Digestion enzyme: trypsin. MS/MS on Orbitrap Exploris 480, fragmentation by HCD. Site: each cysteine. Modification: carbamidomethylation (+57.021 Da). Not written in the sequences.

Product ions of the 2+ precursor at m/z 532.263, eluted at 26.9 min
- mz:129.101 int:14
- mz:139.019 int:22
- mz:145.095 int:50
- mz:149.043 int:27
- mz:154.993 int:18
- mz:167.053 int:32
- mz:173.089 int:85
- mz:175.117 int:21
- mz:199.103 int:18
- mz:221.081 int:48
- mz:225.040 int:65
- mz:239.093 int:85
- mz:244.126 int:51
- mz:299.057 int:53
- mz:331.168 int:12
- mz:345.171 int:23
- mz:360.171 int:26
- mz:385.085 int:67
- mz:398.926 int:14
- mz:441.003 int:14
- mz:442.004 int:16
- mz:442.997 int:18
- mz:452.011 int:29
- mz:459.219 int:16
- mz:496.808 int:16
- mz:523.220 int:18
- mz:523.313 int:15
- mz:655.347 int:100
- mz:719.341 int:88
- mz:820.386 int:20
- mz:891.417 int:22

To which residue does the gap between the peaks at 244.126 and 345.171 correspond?
The match is threonine (T): gap 101.045, residue mass 101.048.

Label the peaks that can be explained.
175.117 (y1 +R); 523.220 (y5); 719.341 (y7 +PV); 360.171 (y7^2); 820.386 (y8 +T); 891.417 (y9 +A); 173.089 (b2 +TA); 244.126 (b3 +A); 345.171 (b4 +T); 145.095 (a2)

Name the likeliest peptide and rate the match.
TAATPVSGGM(ox)R, probability 0.99

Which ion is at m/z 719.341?
The peak at m/z 719.341 belongs to y7, i.e. the last 7 residues (PVSGGMR), charge 1+.

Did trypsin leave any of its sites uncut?
No site was missed.

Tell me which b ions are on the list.
b2, b3 and b4.